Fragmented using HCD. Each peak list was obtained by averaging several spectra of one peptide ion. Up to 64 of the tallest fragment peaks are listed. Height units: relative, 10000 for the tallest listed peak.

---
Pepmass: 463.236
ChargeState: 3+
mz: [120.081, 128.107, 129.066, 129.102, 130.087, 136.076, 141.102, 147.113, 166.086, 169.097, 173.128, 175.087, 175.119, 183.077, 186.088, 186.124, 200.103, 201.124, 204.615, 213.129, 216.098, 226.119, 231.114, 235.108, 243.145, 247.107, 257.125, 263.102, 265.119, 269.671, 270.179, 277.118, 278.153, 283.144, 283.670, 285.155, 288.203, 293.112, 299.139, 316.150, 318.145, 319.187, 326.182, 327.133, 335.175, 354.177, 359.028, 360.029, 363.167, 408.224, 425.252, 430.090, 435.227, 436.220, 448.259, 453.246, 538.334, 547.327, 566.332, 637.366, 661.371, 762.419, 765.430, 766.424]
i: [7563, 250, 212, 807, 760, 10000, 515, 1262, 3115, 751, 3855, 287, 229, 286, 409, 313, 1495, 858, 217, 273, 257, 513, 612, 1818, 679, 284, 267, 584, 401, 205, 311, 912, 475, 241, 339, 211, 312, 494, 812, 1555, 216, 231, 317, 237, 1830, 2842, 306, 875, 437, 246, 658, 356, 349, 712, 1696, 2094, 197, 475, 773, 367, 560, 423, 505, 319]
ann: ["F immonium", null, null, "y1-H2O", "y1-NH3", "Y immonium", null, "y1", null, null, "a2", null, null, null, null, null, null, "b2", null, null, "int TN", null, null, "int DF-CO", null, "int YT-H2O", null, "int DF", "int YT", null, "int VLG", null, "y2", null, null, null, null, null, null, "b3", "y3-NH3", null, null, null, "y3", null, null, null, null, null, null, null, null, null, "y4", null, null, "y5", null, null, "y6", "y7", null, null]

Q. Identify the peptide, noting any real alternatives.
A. SIDFYTNVLGMK
Conf.: 99%
Competing matches: none